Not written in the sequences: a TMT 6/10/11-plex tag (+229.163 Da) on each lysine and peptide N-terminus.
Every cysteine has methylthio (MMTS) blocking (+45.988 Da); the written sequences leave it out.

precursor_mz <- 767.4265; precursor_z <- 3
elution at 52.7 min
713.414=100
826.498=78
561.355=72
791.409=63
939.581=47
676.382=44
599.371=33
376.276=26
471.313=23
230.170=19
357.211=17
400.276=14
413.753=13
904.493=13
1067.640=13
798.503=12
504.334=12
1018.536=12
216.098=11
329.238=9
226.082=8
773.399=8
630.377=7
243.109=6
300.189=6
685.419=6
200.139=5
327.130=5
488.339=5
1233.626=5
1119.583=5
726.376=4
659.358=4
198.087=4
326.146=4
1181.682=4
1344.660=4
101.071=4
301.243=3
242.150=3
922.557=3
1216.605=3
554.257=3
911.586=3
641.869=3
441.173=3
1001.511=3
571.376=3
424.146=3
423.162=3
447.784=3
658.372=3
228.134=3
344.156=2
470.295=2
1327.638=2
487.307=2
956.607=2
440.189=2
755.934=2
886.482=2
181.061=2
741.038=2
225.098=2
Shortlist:
#1 VAAQNLIQNTNIDN(deam)GQK (99%)
Monoisotopic mass: 2299.2538 Da | Precursor mass error: +1.7 ppm | Intensity explained: 87% | Backbone bonds with an ion: 16 of 16 | Organism: Mus musculus
Ion assignments: [(101.071, "immonium Q"), (198.087, "int(NT-18)"), (200.139, "int(NL-28)"), (216.098, "int(NT)"), (228.134, "int(NL)"), (230.170, "whole tag"), (242.150, "int(IQ)"), (243.109, "int(QN)"), (301.243, "a1"), (326.146, "int(QNT-18)"), (329.238, "b1"), (344.156, "int(QNT)"), (376.276, "y1"), (400.276, "b2"), (471.313, "b3"), (487.307, "y2-17"), (504.334, "y2"), (561.355, "y3"), (571.376, "a4"), (599.371, "b4"), (658.372, "y4-18"), (659.358, "y4-17"), (676.382, "y4"), (685.419, "a5"), (713.414, "b5"), (773.399, "y5-18"), (791.409, "y5"), (798.503, "a6"), (826.498, "b6"), (886.482, "y6-18"), (904.493, "y6"), (911.586, "a7"), (922.557, "b7-17"), (939.581, "b7"), (1001.511, "y7-17"), (1018.536, "y7"), (1067.640, "b8"), (1119.583, "y8"), (1181.682, "b9"), (1216.605, "y9-17"), (1233.626, "y9"), (1344.660, "y10-17")]

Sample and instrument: Sample species: Mus musculus. Experimental condition: strain: C57BL/6J; material: quadriceps muscle; extract: TiO2 phosphopeptide enrichment (acetyl-lysine flow-through); sex: male; mixed groups: young, aged, aged + Corylin, pooled reference. Digested with trypsin. Recorded on Orbitrap Fusion Lumos.